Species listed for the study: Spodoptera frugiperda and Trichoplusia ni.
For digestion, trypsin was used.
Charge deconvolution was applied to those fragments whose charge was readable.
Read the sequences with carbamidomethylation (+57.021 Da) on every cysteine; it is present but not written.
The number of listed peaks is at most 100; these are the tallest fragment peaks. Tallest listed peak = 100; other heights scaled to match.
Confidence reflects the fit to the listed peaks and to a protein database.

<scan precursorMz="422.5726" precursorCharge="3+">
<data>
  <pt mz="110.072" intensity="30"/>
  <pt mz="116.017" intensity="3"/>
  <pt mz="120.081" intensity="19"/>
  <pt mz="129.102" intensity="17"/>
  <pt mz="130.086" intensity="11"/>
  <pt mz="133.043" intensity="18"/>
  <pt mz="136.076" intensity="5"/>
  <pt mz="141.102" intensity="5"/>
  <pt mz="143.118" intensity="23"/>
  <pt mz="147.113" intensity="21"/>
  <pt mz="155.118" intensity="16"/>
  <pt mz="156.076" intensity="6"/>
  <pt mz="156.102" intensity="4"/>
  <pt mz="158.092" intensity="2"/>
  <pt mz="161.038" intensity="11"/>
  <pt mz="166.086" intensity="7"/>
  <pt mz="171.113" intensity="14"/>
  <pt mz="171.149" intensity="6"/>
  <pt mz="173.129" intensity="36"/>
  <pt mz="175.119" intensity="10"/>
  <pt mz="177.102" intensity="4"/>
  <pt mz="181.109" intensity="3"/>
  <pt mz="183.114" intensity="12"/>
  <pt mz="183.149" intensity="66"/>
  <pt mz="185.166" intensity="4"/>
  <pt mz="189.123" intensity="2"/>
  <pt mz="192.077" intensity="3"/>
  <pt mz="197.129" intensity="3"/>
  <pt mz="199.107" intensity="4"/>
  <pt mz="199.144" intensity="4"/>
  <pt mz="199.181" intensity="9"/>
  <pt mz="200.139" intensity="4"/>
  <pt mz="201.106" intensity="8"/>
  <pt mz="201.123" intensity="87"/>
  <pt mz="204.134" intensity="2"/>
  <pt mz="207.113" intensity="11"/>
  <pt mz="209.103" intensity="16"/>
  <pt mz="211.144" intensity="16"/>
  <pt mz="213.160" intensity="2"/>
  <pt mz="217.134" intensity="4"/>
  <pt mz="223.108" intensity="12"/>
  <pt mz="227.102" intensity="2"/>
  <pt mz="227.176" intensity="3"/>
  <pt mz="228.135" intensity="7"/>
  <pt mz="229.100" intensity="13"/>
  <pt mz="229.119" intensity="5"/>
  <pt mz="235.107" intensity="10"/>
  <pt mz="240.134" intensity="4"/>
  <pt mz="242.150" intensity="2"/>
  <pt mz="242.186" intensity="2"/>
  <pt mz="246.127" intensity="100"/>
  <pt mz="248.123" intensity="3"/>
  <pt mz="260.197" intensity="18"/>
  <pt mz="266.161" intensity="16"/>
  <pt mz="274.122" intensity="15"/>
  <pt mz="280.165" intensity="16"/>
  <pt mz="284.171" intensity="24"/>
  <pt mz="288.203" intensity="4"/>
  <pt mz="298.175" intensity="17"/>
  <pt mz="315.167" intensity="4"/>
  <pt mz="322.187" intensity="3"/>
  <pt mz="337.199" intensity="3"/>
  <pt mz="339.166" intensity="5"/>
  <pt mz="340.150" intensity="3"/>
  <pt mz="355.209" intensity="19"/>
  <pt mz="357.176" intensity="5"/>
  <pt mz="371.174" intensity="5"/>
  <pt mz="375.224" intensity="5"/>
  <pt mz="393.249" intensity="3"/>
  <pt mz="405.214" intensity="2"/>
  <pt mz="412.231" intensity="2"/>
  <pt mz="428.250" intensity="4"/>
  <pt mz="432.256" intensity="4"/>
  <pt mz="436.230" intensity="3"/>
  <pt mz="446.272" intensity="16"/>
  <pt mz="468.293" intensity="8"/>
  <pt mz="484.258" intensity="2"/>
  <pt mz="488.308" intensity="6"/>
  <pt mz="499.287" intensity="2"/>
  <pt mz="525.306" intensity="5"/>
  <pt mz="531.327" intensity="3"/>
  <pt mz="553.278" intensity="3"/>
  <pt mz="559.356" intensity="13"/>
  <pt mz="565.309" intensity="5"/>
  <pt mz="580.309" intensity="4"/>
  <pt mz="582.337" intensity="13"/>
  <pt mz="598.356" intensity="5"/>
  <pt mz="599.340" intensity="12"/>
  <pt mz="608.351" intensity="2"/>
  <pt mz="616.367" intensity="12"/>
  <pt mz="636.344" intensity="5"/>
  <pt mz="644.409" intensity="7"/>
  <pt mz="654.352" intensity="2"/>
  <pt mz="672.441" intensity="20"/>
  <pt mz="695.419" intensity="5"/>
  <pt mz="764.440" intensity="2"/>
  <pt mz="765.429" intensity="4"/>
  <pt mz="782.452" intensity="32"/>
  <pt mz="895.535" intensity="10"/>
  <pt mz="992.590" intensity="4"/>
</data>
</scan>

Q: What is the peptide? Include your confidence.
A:
1. CLPISLNIAHK (prob. 99%)

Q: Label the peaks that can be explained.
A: 110.072 H immonium, 129.102 y1-H2O, 130.086 y1-NH3, 133.043 a1, 147.113 y1, 246.127 a2, 266.161 y2-H2O, 274.122 b2, 280.165 internal PIS-H2O, 284.171 y2, 298.175 internal PIS, 315.167 internal SLN, 322.187 internal IAH, 337.199 y3-H2O, 355.209 y3, 371.174 b3, 428.250 internal ISLN, 436.230 internal NIAH, 468.293 y4, 484.258 b4, 525.306 internal PISLN, 553.278 b5-H2O, 565.309 y5-NH3, 582.337 y5, 695.419 y6, 764.440 y7-H2O, 765.429 y7-NH3, 782.452 y7, 895.535 y8, 992.590 y9

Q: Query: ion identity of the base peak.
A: For m/z 246.127, the assignment is a2: the first 2 residues (CL), charge 1+, minus CO.

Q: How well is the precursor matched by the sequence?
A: Taking 422.5727 as the calculated m/z, the error equals -0.2 ppm.